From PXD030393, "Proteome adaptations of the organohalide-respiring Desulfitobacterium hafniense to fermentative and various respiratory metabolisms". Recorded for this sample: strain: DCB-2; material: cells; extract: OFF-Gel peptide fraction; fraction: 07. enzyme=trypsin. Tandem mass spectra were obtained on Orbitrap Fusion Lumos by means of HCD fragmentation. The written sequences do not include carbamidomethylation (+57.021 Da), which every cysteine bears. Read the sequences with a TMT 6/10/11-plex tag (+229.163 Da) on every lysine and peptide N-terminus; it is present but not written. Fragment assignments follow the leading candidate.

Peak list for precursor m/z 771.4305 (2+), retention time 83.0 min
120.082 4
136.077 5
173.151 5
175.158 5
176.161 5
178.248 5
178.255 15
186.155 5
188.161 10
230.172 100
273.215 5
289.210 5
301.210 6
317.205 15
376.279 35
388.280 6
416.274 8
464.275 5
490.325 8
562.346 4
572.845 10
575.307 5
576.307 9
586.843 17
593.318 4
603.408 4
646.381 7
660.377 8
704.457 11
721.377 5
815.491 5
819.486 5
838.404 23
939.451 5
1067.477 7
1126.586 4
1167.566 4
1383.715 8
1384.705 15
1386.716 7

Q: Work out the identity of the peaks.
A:
y1	376.279
y2	490.325
y3	603.408
y4	704.457
y5	819.486
y7	1126.586
b1	317.205
b2	416.274
b3	576.307
b5	838.404
b6	939.451
a1	289.210
a2	388.280
Imm-F	120.082
cleaved tag	230.172

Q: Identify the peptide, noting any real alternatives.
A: SVCFDTLNK [confident, 99%]